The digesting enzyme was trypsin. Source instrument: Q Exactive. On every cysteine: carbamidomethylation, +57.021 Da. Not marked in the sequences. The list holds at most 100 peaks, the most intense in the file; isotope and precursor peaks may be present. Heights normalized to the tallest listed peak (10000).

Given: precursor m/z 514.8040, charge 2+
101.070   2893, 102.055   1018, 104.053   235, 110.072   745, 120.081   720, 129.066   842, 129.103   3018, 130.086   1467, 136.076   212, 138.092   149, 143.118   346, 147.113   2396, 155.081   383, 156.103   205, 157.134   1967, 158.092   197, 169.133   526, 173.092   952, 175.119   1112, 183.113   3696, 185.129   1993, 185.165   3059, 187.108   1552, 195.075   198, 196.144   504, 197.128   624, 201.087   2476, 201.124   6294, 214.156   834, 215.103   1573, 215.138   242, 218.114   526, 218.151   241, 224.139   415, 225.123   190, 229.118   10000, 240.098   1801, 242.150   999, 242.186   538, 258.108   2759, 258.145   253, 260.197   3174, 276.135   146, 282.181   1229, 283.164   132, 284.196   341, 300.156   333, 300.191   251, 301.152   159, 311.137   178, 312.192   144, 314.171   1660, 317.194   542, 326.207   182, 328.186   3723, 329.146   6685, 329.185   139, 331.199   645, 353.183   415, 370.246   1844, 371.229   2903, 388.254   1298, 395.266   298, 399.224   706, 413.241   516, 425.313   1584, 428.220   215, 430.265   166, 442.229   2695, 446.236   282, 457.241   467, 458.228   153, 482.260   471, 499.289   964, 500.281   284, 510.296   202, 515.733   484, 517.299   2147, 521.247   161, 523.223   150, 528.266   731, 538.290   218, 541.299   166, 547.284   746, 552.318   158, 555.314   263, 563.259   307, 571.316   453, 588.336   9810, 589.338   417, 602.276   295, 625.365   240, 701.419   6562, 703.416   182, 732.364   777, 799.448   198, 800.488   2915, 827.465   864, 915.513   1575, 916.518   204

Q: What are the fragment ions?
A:
- 147.113: y1 +K
- 260.197: y2 +L
- 388.254: y3 +Q
- 517.299: y4 +E
- 588.336: y5 +A
- 701.419: y6 +I
- 800.488: y7 +V
- 915.513: y8 +D
- 229.118: b2 +LD
- 328.186: b3 +V
- 129.103: y1-18
- 130.086: y1-17
- 242.186: y2-18
- 370.246: y3-18
- 371.229: y3-17
- 499.289: y4-18
- 201.124: a2
- 300.191: a3
- 157.134: int. IA-28
- 173.092: int. AE-28
- 185.129: int. IA
- 187.108: int. DV-28
- 201.087: int. AE
- 214.156: int. QL-28
- 215.103: int. DV
- 240.098: int. EQ-18
- 242.150: int. QL
- 258.108: int. EQ
- 284.196: int. VIA
- 311.137: int. AEQ-18
- 314.171: int. IAE
- 329.146: int. AEQ
- 399.224: int. DVIA
- 413.241: int. VIAE
- 442.229: int. IAEQ
- 101.070: imm(Q)
- 102.055: imm(E)
- 589.338: y5 M+1
- 916.518: y8 M+1

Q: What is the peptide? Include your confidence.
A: LDVIAEQLK
Assignment confidence: 0.99
Other candidates: -

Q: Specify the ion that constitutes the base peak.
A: The signal at m/z 229.118 corresponds to b2, namely the first 2 residues (LD), charge 1+.

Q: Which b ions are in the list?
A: b2 and b3.

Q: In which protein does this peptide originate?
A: OmpA family protein (FUT82_06060, A0A0B7GTU0, Treponema phagedenis), residues 80 to 88.